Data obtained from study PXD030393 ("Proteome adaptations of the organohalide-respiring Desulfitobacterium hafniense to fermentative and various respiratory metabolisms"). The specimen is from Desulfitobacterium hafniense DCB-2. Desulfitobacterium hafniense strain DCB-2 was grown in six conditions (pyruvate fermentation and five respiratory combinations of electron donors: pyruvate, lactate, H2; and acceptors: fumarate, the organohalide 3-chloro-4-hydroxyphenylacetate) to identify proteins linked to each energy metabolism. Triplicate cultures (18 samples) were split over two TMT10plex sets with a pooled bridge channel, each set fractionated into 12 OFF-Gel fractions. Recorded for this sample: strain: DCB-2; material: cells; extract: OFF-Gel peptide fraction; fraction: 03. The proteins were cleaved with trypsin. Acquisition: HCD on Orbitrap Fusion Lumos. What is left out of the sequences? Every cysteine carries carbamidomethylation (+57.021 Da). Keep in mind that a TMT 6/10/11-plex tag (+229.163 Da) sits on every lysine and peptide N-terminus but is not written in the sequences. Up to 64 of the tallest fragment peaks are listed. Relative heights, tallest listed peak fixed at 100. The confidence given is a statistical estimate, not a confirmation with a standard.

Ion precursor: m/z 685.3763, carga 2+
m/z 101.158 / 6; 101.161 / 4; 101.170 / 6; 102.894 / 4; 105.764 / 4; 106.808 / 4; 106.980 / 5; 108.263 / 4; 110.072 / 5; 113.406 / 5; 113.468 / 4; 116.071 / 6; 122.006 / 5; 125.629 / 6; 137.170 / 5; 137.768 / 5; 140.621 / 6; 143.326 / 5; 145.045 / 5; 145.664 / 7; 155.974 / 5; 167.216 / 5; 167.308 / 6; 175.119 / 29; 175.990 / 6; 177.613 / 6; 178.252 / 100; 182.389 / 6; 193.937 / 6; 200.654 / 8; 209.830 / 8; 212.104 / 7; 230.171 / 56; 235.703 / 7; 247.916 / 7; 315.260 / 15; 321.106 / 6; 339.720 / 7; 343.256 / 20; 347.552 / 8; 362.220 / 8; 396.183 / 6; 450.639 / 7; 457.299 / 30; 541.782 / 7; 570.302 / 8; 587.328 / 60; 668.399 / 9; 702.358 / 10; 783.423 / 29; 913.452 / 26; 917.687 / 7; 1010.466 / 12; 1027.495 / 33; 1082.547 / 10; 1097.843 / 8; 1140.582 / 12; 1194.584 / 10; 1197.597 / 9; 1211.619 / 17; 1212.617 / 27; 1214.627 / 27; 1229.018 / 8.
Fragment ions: 175.119 is y1 +R, 587.328 is y5, 702.358 is y6 +D, 913.452 is y8 +PN, 1027.495 is y9 +N, 343.256 is b1 +L, 457.299 is b2 +N, 668.399 is b4 +PN, 783.423 is b5 +D, 1082.547 is b8 +NQG, 570.302 is y5-NH3, 1010.466 is y9-NH3, 315.260 is a1, 230.171 is intact tag
Likeliest peptide: LNPNDNQGIR, probability 0.99
Molecular formula: C54[13C]4H97N18[15N]O19; Precursor mass error: +4.9 ppm; Bonds covered: 6 of 9; From protein: Tetratricopeptide TPR_2 repeat protein (Dhaf_3919, B8FSE6); Position in protein: 370-379; Protein's organism: Desulfitobacterium hafniense